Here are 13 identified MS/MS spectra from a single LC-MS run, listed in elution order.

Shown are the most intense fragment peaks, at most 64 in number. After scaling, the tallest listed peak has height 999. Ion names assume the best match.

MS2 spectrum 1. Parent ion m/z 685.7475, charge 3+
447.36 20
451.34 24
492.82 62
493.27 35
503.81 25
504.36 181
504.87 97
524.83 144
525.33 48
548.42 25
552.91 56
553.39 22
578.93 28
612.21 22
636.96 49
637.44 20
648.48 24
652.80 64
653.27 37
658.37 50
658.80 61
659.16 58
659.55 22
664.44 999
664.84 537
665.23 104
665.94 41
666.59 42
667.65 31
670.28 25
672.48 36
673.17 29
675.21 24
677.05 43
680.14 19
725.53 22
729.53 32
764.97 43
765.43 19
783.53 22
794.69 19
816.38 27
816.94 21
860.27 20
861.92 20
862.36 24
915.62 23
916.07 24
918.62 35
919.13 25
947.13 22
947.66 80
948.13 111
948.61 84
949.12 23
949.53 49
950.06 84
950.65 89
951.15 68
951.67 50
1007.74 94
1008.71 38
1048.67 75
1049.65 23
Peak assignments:
- y1 +K[+304.2071], 451.34
- y4 +ANM[+15.9949], 783.53
- y7 +PPA, 1048.67
- y7²⁺, 524.83
- b2 +[+304.2071]-GK[+304.2071], 794.69
- b4 +VN, 1007.74
- b4²⁺, 504.36
- b4+i, 1008.71
- y7+i, 1049.65
Best match: [+304.2071]-GK[+304.2071]VNPPAANM[+15.9949]K[+304.2071]
Certainty: strong
Other candidates: none in contention

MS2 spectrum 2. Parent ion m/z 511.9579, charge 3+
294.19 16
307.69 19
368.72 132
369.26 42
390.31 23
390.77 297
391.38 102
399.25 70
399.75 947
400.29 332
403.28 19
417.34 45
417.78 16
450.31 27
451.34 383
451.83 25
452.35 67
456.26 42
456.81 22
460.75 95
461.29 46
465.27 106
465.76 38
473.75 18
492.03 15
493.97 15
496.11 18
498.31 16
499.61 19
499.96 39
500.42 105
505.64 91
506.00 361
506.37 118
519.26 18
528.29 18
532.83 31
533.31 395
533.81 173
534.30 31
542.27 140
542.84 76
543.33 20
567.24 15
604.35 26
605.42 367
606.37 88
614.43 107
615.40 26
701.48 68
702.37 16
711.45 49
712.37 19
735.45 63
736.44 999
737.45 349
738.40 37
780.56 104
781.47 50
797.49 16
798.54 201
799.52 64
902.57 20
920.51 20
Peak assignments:
- y1 +K[+304.2071], 451.34
- y2 +Y, 614.43
- y3 +S, 701.48
- y4 +P, 798.54
- y4²⁺, 399.75
- y5²⁺ +M, 465.27
- b3 +[+304.2071]-ATQ, 605.42
- b4 +M, 736.44
- b4²⁺, 368.72
- b5²⁺ +P, 417.34
- b6 +S, 920.51
- b6²⁺, 460.75
- b7²⁺ +Y, 542.27
- y4-H2O²⁺, 390.77
- b6-H2O, 902.57
- b6-H2O²⁺, 451.83
- b7-H2O²⁺, 533.31
- precursor-H2O³⁺, 506.00
- b3+i, 606.37
- y2+i, 615.40
- y3+i, 702.37
- b4+i, 737.45
- y4+i, 799.52
Best match: [+304.2071]-ATQMPSYK[+304.2071]
Certainty: very strong
Other candidates: none in contention

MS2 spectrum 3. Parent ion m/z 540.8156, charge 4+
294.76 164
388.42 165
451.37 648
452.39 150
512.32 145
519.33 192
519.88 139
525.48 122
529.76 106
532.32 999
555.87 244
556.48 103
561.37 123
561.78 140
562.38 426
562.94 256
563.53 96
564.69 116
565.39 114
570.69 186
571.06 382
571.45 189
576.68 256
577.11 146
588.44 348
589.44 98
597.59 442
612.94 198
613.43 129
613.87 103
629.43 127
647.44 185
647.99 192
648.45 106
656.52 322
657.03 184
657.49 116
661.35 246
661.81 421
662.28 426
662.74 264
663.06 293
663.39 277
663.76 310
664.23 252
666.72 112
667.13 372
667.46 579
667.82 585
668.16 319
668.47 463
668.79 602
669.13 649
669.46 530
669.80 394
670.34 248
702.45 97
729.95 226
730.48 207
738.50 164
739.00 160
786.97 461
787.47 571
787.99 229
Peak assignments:
- y1 +K[+304.2071], 451.37
- y2 +H, 588.44
- y3 +N, 702.45
- y6²⁺ +TSF, 519.33
- b4²⁺, 562.38
- b5²⁺ +T, 612.94
- b6²⁺ +S, 656.52
- b7²⁺ +F, 729.95
- b8²⁺ +N, 786.97
- y1+i, 452.39
- y2+i, 589.44
Best match: [+304.2071]-AK[+304.2071]WETSFNHK[+304.2071]
Certainty: very strong
Other candidates: none in contention

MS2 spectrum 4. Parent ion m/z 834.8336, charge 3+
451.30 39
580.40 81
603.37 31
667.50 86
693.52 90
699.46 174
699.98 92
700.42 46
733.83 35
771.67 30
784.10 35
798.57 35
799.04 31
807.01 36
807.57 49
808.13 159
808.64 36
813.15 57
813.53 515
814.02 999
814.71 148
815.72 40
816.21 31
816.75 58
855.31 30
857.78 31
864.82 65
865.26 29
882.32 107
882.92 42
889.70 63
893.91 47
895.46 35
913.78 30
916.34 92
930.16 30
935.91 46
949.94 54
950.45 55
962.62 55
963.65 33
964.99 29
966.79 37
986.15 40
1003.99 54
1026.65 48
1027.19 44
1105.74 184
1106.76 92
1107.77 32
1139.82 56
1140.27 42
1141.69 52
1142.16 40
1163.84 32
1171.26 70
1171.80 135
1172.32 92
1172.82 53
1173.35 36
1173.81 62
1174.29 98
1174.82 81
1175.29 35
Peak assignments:
- y1 +K[+304.2071], 451.30
- y2 +E, 580.40
- y3 +I, 693.52
- y7, 1105.74
- y12²⁺, 986.15
- b3 +[+304.2071]-QVA, 603.37
- b9²⁺, 798.57
- b7²⁺ or b4-H2O, 699.46
- y7+i, 1106.76
Best match: [+304.2071]-QVANM[+15.9949]TK[+304.2071]PTTIIEK[+304.2071]
Certainty: very strong
Other candidates: none in contention

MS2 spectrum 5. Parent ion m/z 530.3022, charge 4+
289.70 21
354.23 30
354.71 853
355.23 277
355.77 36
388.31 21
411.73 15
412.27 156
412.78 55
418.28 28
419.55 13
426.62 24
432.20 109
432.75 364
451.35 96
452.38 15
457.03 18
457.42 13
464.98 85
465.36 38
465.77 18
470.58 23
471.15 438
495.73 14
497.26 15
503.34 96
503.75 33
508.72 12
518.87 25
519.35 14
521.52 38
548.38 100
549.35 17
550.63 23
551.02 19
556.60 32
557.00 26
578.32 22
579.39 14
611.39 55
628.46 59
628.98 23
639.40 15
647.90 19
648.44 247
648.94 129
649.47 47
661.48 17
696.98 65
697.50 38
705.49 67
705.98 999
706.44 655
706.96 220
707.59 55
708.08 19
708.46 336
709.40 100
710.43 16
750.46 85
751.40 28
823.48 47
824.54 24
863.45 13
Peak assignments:
- y1 +K[+304.2071], 451.35
- y2 +C[+57.0215], 611.39
- y3 +P, 708.46
- y3²⁺, 354.71
- y4 +D, 823.48
- y4²⁺, 412.27
- y5²⁺ +K[+304.2071], 628.46
- b1 +[+304.2071]-I, 418.28
- b2 +C[+57.0215], 578.32
- b4 +GD, 750.46
- b5 +L, 863.45
- b5²⁺, 432.20
- b6²⁺ +K[+304.2071], 648.44
- b7²⁺ +D, 705.98
- y1+i, 452.38
- y3+i, 709.40
- b4+i, 751.40
- y4+i, 824.54
Best match: [+304.2071]-IC[+57.0215]GDLK[+304.2071]DPC[+57.0215]K[+304.2071]
Certainty: very strong
Other candidates: none in contention

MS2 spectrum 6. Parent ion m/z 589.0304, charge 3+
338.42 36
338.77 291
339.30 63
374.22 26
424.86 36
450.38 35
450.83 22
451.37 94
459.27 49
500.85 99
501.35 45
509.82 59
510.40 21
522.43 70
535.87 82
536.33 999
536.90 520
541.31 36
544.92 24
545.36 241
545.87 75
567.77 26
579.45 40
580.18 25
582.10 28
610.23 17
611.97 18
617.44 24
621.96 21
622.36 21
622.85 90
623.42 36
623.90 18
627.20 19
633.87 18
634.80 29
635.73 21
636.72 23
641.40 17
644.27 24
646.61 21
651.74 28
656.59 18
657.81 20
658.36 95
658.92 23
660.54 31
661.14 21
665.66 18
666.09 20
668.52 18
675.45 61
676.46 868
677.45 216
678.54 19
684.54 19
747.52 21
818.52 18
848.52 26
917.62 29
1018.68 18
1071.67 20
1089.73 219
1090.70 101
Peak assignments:
- y1 +K[+304.2071], 451.37
- y2 +Q, 579.45
- y3 +P, 676.46
- y3²⁺, 338.77
- y4 +A, 747.52
- y5 +T, 848.52
- y5²⁺, 424.86
- b3 +[+304.2071]-ELL, 660.54
- b5 +GT, 818.52
- b6 +V, 917.62
- b7 +T, 1018.68
- b7²⁺, 509.82
- b8 +A, 1089.73
- b8²⁺, 545.36
- b7-H2O²⁺, 500.85
- b8-H2O²⁺, 536.33
- b10²⁺ or y3-H2O, 658.36
- y3+i, 677.45
- b8+i, 1090.70
Best match: [+304.2071]-ELLGTVTAPQK[+304.2071]
Certainty: very strong
Other candidates: none in contention

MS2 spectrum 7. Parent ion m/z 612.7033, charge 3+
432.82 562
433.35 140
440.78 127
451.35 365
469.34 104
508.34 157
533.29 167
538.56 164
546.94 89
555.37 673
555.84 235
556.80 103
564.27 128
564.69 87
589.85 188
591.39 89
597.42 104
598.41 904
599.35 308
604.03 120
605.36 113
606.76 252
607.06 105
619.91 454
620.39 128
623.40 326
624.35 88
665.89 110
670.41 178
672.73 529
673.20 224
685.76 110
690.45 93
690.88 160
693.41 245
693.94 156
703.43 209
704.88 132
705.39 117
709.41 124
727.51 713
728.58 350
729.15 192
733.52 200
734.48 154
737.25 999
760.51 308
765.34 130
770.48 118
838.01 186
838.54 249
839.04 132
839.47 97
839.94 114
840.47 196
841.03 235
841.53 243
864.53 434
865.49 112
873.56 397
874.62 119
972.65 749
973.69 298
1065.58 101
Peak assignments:
- y1 +K[+304.2071], 451.35
- y2 +F, 598.41
- y3 +E, 727.51
- y4 +H, 864.53
- y4²⁺, 432.82
- b4, 703.43
- b5 +G, 760.51
- b6 +L, 873.56
- b7 +V, 972.65
- b8²⁺ +H, 555.37
- b9²⁺ +E, 619.91
- y1-H2O, 433.35
- y3-H2O, 709.41
- precursor-H2O³⁺, 607.06
- y2+i, 599.35
- y3+i, 728.58
- y4+i, 865.49
- b6+i, 874.62
- b7+i, 973.69
Best match: [+304.2071]-EGVIGLVHEFK[+304.2071]
Certainty: very strong
Other candidates: none in contention

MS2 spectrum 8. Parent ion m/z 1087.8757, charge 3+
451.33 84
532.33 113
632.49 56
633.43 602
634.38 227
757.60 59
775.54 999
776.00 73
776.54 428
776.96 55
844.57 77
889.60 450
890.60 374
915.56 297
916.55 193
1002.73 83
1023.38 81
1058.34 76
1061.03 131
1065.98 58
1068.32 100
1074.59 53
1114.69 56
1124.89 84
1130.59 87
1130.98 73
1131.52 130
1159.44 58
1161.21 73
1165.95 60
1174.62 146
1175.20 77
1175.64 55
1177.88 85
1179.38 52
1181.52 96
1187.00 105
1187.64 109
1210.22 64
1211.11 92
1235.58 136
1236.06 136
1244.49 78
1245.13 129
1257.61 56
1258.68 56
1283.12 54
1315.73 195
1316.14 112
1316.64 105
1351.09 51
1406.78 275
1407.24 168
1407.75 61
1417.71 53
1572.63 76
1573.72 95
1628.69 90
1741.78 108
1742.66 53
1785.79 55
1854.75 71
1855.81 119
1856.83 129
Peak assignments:
- y1 +K[+304.2071], 451.33
- y4 +PNL, 775.54
- y5 +N, 889.60
- y6 +L, 1002.73
- y15²⁺, 1068.32
- b2 +[+304.2071]-NL, 532.33
- b3 +T, 633.43
- b5 +PN, 844.57
- b6 +A, 915.56
- b10, 1417.71
- b17²⁺, 1130.59
- b18²⁺ +L, 1187.00
- y4-H2O, 757.60
- b3+i, 634.38
- b6+i, 916.55
Best match: [+304.2071]-NLTPNAPNMC[+57.0215]GM[+15.9949]YC[+57.0215]SDLLNPNLK[+304.2071]
Certainty: strong
Other candidates: [+304.2071]-NLTPNAPNM[+15.9949]C[+57.0215]GMYC[+57.0215]SDLLNPNLK[+304.2071] (very weak)

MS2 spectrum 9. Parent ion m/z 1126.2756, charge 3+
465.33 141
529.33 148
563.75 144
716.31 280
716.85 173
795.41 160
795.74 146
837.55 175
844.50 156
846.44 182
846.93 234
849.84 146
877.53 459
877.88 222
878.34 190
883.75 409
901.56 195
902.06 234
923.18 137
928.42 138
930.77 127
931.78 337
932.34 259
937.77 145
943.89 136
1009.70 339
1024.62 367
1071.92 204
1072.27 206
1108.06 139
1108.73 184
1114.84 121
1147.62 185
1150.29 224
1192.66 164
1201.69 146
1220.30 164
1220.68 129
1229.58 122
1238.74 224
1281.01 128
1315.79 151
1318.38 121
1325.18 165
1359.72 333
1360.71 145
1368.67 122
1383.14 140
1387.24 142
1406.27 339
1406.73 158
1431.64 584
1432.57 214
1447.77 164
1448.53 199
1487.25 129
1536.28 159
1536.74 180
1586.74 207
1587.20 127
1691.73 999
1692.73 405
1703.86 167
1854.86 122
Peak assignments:
- y10, 1147.62
- y12 +PD, 1359.72
- y15 +ETN, 1703.86
- y22²⁺, 1238.74
- y25²⁺ +PLS, 1387.24
- y27²⁺ +VT, 1487.25
- b6, 901.56
- b13²⁺, 837.55
- b14²⁺ +E, 902.06
- b16²⁺ +TN, 1009.70
- y12+i, 1360.71
Best match: [+304.2071]-VVTPLSPPTNLHLETNPDTGVLTVSWER
Certainty: strong
Other candidates: none in contention

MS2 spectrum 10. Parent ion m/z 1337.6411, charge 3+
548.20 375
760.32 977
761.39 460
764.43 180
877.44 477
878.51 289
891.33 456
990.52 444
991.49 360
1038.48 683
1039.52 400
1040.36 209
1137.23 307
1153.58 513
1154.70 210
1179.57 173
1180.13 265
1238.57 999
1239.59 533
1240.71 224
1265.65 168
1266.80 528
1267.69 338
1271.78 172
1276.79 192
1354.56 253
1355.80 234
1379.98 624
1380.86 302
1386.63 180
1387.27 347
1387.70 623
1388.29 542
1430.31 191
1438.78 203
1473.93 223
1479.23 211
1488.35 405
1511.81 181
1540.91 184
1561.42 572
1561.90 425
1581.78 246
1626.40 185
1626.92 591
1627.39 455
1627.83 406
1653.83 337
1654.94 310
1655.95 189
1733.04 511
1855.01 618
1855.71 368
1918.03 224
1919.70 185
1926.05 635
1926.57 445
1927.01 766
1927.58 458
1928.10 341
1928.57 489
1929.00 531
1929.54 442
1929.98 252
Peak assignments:
- y4, 548.20
- y6 +PD, 760.32
- y7 +M, 891.33
- y8 +F, 1038.48
- y10 +TV, 1238.57
- y16²⁺, 1179.57
- b4, 764.43
- b5 +I, 877.44
- b6 +L, 990.52
- b7 +Y, 1153.58
- b8 +L, 1266.80
- b11 +LC[+57.0215]N, 1653.83
- b15²⁺, 1265.65
- b17²⁺ +ED, 1387.27
- b21²⁺, 1626.40
- y6+i, 761.39
- b5+i, 878.51
- y8+i, 1039.52
- b7+i, 1154.70
- y10+i, 1239.59
- b8+i, 1267.69
- b11+i, 1654.94
Best match: [+304.2071]-SEENILYLLC[+57.0215]NPWC[+57.0215]K[+304.2071]EDTVFMPDEDER
Certainty: very strong
Other candidates: none in contention

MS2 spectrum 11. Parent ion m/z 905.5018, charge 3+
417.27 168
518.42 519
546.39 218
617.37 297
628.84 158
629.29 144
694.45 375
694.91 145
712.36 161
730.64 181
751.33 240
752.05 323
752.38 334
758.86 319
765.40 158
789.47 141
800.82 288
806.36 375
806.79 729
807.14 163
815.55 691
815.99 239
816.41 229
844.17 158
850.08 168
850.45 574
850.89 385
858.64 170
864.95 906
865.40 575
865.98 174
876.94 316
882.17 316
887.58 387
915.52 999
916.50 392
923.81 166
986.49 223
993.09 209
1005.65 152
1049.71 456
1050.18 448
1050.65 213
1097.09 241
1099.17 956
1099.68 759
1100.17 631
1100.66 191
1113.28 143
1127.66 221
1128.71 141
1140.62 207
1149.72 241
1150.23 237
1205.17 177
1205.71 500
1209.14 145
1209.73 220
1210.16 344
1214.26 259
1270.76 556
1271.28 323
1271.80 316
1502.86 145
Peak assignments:
- y3 +EIR, 417.27
- y5 +VT, 617.37
- y7 +QL, 858.64
- y8 +G, 915.52
- y9 +A, 986.49
- b3 +[+304.2071]-AAV, 546.39
- b11²⁺, 694.45
- b13²⁺ +EI, 815.55
- b14²⁺ +V, 864.95
- b17²⁺ +AGQ, 993.09
- b18²⁺ +L, 1049.71
- b19²⁺ +V, 1099.17
- b20²⁺ +T, 1149.72
- b21²⁺ +E, 1214.26
- b22²⁺ +I, 1270.76
- y6-H2O, 712.36
- b20-H2O²⁺, 1140.62
- b21-H2O²⁺, 1205.17
- y4 or a3, 518.42
- b12²⁺ or y14²⁺, 758.86
- y8+i, 916.50
Best match: [+304.2071]-AAVPAWEAVGMEIVAGQLVTEIR
Certainty: strong
Other candidates: none in contention

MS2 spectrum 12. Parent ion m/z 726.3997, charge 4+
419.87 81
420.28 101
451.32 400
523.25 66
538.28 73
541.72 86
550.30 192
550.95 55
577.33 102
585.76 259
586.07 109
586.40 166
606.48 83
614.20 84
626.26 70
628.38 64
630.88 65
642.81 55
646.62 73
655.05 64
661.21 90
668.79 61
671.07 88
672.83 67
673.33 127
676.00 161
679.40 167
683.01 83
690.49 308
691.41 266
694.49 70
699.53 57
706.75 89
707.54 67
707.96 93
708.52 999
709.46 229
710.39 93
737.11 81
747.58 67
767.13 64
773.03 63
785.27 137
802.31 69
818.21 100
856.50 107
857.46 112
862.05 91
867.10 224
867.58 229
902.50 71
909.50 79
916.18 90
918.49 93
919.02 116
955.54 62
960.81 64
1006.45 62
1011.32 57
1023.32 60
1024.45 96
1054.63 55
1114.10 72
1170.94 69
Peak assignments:
- y1 +K[+304.2071], 451.32
- y2 +V, 550.30
- y3 +E, 679.40
- y10²⁺, 676.00
- y14²⁺, 867.10
- y15²⁺ +A, 902.50
- y17²⁺ +QD, 1024.45
- b4, 785.27
- b5 +A, 856.50
- b14²⁺, 862.05
- b15²⁺ +L, 918.49
- b15-H2O²⁺, 909.50
Best match: [+304.2071]-SYETAQDAPDGLAVLAAFVEVK[+304.2071]
Certainty: strong
Other candidates: none in contention

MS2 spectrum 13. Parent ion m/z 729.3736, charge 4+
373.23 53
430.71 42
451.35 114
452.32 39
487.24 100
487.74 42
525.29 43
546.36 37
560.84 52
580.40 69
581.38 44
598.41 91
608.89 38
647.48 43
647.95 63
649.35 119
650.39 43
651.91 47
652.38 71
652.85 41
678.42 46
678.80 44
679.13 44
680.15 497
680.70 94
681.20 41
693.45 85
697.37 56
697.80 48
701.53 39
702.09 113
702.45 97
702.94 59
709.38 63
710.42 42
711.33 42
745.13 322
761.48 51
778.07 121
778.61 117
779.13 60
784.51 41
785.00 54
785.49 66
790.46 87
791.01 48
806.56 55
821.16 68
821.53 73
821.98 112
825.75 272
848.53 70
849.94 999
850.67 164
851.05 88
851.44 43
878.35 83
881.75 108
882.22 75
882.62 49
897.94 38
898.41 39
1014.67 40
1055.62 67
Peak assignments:
- y3 +TPR, 373.23
- y6 +TNL, 701.53
- y13²⁺, 761.48
- y15²⁺ +C[+57.0215]L, 897.94
- b2 +[+304.2071]-QL, 546.36
- b3 +F, 693.45
- b4 +I, 806.56
- b11²⁺, 790.46
- a4, 778.61
Best match: [+304.2071]-QLFIGGEAC[+57.0215]LWGEYVDATNLTPR
Certainty: strong
Other candidates: none in contention

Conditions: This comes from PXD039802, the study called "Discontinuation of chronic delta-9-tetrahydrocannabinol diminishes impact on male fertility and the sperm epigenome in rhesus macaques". The sample originates from Macaca mulatta. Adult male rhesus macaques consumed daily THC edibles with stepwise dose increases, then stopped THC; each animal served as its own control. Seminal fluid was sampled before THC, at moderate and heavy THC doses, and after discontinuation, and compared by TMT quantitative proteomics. Sample details: run type: fraction series; material: seminal fluid; mixed conditions: pre-THC, moderate THC, heavy THC and post-discontinuation samples plus pooled reference. Cleaved with trypsin. Instrument for these spectra: Orbitrap Fusion. MS2 resolution: low (0.5 m/z tolerance).